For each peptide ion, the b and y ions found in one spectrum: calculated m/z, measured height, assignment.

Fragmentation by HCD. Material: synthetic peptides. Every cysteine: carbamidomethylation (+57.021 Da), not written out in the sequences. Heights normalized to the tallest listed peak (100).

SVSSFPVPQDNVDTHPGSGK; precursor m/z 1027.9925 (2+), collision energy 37
147.113 4 y1
187.108 59 b2
204.134 5 y2
274.140 13 b3
291.166 8 y3
348.188 12 y4
361.172 4 b4
445.241 100 y5
508.240 3 b5
582.299 15 y6
627.789 3 y12++
676.315 20 y13++
683.347 22 y7
798.374 14 y8
897.442 6 y9
1011.485 15 y10
1126.512 14 y11
1254.571 5 y12
1351.624 45 y13
1547.745 14 y15

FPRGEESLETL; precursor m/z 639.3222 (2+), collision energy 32
132.102 19 y1
233.150 60 y2
358.672 1 b6++
362.192 3 y3
401.230 3 b3
402.188 4 b7++
458.730 4 b8++
523.251 7 b9++
573.775 5 b10++
587.294 5 b5
716.336 15 b6
803.368 38 b7
916.452 57 b8
1045.495 100 b9
1130.569 1 y10
1146.543 10 b10

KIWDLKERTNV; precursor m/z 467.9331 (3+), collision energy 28
118.086 4 y1
242.186 8 b2
373.711 18 y6++
428.266 2 b3
430.253 100 y7++
487.767 6 y8++
489.278 7 y4
543.293 41 b4
580.807 52 y9++
618.321 60 y5
637.349 45 y10++
642.857 8 b10++
656.377 4 b5
746.416 17 y6
859.500 5 y7
974.527 9 y8

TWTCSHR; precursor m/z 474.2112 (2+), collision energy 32
175.119 30 y1
288.134 16 b2
312.178 3 y2
330.648 3 y5++
399.210 9 y3
423.687 5 y6++
559.241 19 y4
660.288 100 y5
846.368 4 y6

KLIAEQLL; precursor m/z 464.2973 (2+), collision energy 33
132.102 77 y1
242.186 41 b2
245.186 30 y2
278.179 4 b5++
342.208 3 b6++
355.270 50 b3
373.245 3 y3
426.307 27 b4
555.350 53 b5
683.409 100 b6
796.493 35 b7

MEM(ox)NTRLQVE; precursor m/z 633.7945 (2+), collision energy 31
148.060 63 y1
247.129 79 y2
261.090 64 b2
375.187 8 y3
390.162 12 b6++
408.126 21 b3
430.235 7 y7++
446.704 18 b7++
503.753 8 y8++
510.734 100 b8++
522.169 5 b4
560.268 26 b9++
568.274 4 y9++
623.216 4 b5
644.373 23 y5
745.420 26 y6
779.317 26 b6
859.463 70 y7
892.402 27 b7
1006.499 64 y8
1020.460 71 b8
1119.529 10 b9
1135.541 17 y9

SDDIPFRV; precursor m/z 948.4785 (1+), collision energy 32
203.066 2 b2
274.187 2 y2
318.093 17 b3
431.177 2 b4
518.309 21 y4
528.230 1 b5
631.393 100 y5
746.420 39 y6
831.400 4 b7

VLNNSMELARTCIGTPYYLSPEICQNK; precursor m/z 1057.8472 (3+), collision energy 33
147.113 6 y1
213.160 29 b2
261.156 18 y2
327.203 10 b3
389.214 9 y3
396.189 5 y6++
441.246 3 b4
444.716 8 y7++
528.278 9 b5
549.245 57 y4
564.795 3 b10++
615.319 4 b11++
659.318 4 b6
662.329 30 y5
756.364 4 y12++
791.372 7 y6
888.424 100 y7
901.445 4 b8
975.456 84 y8
1088.541 32 y9
1100.530 4 y18++
1136.048 4 y19++
1192.590 5 y20++
1251.604 26 y10
1389.661 5 b12
1414.667 5 y11
1511.720 22 y12
1559.767 5 b14
1660.815 18 b15

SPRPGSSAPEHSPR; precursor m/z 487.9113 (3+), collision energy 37
175.119 14 y1
185.092 4 b2
248.635 55 y4++
272.172 25 y2
291.653 3 b6++
313.156 7 y5++
335.169 6 b7++
341.193 14 b3
359.204 51 y3
361.683 63 y6++
370.688 4 b8++
397.201 2 y7++
419.214 3 b9++
495.267 6 b5
496.263 100 y4
552.265 4 b11++
561.270 2 y11++
582.299 12 b6
625.305 51 y5
639.321 8 y12++
669.331 53 b7
687.847 2 y13++
722.358 92 y6
740.369 68 b8
793.395 4 y7
880.427 2 y8
966.464 19 b10
967.459 11 y9

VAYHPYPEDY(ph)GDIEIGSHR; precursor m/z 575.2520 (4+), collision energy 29
171.113 22 b2
175.119 12 y1
200.109 3 y3++
228.619 4 y4++
285.161 24 y5++
349.683 4 y6++
399.210 11 y3
406.225 17 y7++
447.854 4 y11+++
456.231 100 y4
471.235 15 b4
492.249 12 y9++
523.219 14 y13+++
568.288 4 b5
569.315 70 y5
609.924 3 y15+++
655.611 4 y16+++
671.277 12 y11++
698.358 52 y6
709.965 5 y17+++
731.351 43 b6
733.644 28 y18+++
744.279 23 b12++
784.325 41 y13++
811.442 13 y7
865.343 4 b14++
865.857 4 y14++
914.383 32 y15++
957.446 6 b8
983.490 4 y9
1072.473 5 b9
1487.552 6 b12

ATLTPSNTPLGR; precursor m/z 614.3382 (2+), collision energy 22
173.092 4 b2
232.140 1 y2
286.176 4 b3
387.224 47 b4
421.230 30 y8++
442.277 6 y4
471.754 20 y9++
528.296 9 y10++
543.325 2 y5
578.820 2 y11++
657.368 2 y6
744.400 3 y7
786.399 2 b8
841.453 100 y8
942.500 14 y9
1055.584 4 y10

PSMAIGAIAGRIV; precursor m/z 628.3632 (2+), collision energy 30
185.092 4 b2
231.170 5 y2
316.133 5 b3
387.170 15 b4
444.293 2 y4
500.254 5 b5
513.282 2 b11++
515.330 5 y5
569.824 2 b12++
628.414 100 y6
699.451 4 y7
756.473 24 y8
869.557 8 y9
940.594 5 y10
1071.634 3 y11
1158.666 3 y12

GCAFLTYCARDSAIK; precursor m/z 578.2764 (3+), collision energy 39
147.113 100 y1
218.059 75 b2
260.197 18 y2
289.096 33 b3
331.234 5 y3
418.266 16 y4
436.165 2 b4
460.735 4 y8++
533.293 4 y5
542.266 12 y9++
592.790 25 y10++
649.332 15 y11++
689.394 4 y6
722.866 7 y12++
758.385 4 y13++
760.431 14 y7
920.462 36 y8
1083.525 35 y9
1184.573 50 y10
1297.657 11 y11